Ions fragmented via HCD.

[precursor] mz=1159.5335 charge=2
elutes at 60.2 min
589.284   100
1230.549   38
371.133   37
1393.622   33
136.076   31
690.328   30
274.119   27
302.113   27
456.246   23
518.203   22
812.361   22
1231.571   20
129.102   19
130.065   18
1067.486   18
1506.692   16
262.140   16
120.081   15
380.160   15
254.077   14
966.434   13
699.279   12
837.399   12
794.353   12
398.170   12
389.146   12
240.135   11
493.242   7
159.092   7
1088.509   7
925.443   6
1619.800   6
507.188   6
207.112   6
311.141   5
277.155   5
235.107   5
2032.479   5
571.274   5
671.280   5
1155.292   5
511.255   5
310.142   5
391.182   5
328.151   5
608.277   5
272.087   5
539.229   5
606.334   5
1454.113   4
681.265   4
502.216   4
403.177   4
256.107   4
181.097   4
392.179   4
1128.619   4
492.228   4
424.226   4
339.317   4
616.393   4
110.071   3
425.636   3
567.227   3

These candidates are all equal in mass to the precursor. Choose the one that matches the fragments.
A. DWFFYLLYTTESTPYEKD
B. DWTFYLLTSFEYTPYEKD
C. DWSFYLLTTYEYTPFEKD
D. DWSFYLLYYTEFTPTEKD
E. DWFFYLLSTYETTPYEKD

The answer is D. Compare the matched b and y ions: 3 for A, 3 for B, 10 for C, 18 for D and 3 for E.

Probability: 0.99
Marked peaks: 120.081: immonium F, 136.076: immonium Y, 159.092: immonium W, 207.112: SF-CO internal, 235.107: SF internal, 262.140: y2, 274.119: a2, 277.155: YL internal, 302.113: b2, 310.142: PTE-H2O internal, 311.141: FY internal, 328.151: PTE internal, 371.133: b3-H2O, 380.160: SFY-H2O internal, 389.146: b3, 391.182: y3, 398.170: SFY internal, 424.226: FYL internal, 456.246: PTEK internal, 492.228: y4, 511.255: SFYL internal, 518.203: b4-H2O, 571.274: y5-H2O, 589.284: y5, 671.280: a5, 681.265: b5-H2O, 690.328: y6, 699.279: b5, 794.353: b6-H2O, 812.361: b6, 837.399: y7, 925.443: b7, 966.434: y8, 1067.486: y9, 1088.509: b8, 1230.549: y10, 1393.622: y11, 1506.692: y12, 1619.800: y13